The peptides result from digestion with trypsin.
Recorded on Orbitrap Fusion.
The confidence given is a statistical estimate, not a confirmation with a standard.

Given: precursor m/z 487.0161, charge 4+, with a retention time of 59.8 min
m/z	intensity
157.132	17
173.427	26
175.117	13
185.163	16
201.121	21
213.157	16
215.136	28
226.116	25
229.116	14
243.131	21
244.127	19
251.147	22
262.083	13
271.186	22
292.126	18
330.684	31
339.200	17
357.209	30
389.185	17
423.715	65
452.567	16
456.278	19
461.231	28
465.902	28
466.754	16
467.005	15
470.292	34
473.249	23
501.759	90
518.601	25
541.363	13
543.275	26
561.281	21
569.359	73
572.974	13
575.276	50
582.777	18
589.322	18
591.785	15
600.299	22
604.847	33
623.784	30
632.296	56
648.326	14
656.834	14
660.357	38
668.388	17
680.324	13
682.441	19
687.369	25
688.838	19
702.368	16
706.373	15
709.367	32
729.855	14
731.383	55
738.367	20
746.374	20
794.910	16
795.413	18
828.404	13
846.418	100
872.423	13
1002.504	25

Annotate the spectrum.
185.163 = IV-CO internal, 201.121 = a2, 213.157 = IV internal, 229.116 = b2, 244.127 = DK internal, 262.083 = NM[+15.9949] internal, 330.684 = y6^2, 339.200 = b3-H2O, 357.209 = b3, 423.715 = y8^2, 456.278 = DKIV internal, 461.231 = y4, 470.292 = b4, 473.249 = y9^2, 501.759 = y10^2, 541.363 = a5, 543.275 = y11-CH4SO^2, 569.359 = b5, 572.974 = y16^3, 575.276 = y11^2, 589.322 = y5, 600.299 = y12-CH4SO^2, 623.784 = y12-NH3^2, 632.296 = y12^2, 656.834 = y13-CH4SO^2, 660.357 = y6, 680.324 = y13-NH3^2, 682.441 = b6, 688.838 = y13^2, 706.373 = y14-CH4SO^2, 729.855 = y14-NH3^2, 738.367 = y14^2, 794.910 = y15^2, 795.413 = y15^2+i, 828.404 = y8-H2O, 846.418 = y8, 1002.504 = y10

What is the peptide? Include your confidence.
LDKIVINM[+15.9949]GVGEAKENAK (firm)

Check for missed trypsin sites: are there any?
2, on the C-terminal side of K3 and K14.